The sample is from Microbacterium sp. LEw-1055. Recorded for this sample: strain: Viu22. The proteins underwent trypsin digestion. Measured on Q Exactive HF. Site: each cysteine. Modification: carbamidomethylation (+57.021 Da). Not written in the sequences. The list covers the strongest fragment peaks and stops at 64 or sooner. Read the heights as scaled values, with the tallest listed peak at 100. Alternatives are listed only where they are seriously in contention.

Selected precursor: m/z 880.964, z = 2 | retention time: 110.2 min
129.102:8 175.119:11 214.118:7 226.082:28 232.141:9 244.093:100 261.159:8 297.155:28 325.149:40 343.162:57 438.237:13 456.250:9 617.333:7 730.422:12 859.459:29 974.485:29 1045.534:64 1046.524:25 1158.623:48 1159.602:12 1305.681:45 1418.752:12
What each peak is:
y1+ +R 175.12
y2+ +G 232.14
y6+ 617.33
y7+ +I 730.42
y8+ +E 859.46
y9+ +D 974.49
y10+ +A 1045.53
y11+ +I 1158.62
y12+ +F 1305.68
y13+ +L 1418.75
b2+ +EN 244.09
b3+ +V 343.16
b4+ +L 456.25
b2-H2O+ 226.08
b3-H2O+ 325.15
b4-H2O+ 438.24
int(NV) 214.12
int(LF) 261.16
Rank 1: ENVLFIADEIQSGLGR
Assignment confidence: confident, 99%
Modified residues: none | Theoretical neutral mass: 1759.9105 Da | Share of listed intensity explained: 88% | Measured neutral mass: 1759.913 Da | Residues whose order the peaks leave open: E1-N2, Q11-L14